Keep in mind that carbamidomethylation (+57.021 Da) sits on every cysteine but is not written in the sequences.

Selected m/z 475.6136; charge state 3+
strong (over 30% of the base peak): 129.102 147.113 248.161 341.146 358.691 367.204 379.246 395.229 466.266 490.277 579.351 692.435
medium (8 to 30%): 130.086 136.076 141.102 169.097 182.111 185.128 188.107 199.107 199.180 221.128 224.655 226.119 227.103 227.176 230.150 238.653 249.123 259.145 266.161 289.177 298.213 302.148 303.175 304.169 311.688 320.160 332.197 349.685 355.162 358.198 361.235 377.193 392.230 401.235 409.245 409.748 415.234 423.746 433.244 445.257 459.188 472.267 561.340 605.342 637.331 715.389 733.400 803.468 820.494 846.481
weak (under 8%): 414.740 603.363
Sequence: HKLPEQIIAFTK, probability 0.99
Monoisotopic mass: 1423.8187 Da; Precursor mass error: +0.2 ppm; Share of listed intensity explained: 70%; Bonds covered: 10 of 11; Source protein: SH3, type 3 domain protein (Fjoh_4710, A5FAQ4); Taxon: Flavobacterium johnsoniae; Measured neutral mass: 1423.819 Da; Residues whose order the peaks leave open: H1-K2
What each peak is: y1 at 147.113, y2 at 248.161, y3 at 395.229, y4 at 466.266, y5 at 579.351, y6 at 692.435, y7 at 820.494, b2 at 266.161, b3 at 379.246, b4(2+) at 238.653, b5 at 605.342, b5(2+) at 303.175, b6 at 733.400, b6(2+) at 367.204, b7 at 846.481, b7(2+) at 423.746, y1-H2O at 129.102, y1-NH3 at 130.086, y2-H2O at 230.150, y5-H2O at 561.340, y7-NH3 at 803.468, b3-H2O at 361.235, b6-H2O at 715.389, b6-H2O(2+) at 358.198, b6-NH3(2+) at 358.691, b7-H2O(2+) at 414.740, b7-NH3(2+) at 415.234, IA internal at 185.128, PE-CO internal at 199.107, II-CO internal at 199.180, FT-CO internal at 221.128, PE internal at 227.103, II internal at 227.176, FT internal at 249.123, IIA internal at 298.213, AFT-H2O internal at 302.148, AFT internal at 320.160, IAF internal at 332.197, PEQ internal at 355.162, IAFT internal at 433.244

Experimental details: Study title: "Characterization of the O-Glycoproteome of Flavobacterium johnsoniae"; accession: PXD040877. Origin (species): Flavobacterium johnsoniae UW101. Sample conditions: strain: UW101; extract: SDS-PAGE gel bands, trypsin digest. Enzyme: trypsin. The peptides were measured on Orbitrap Fusion Lumos.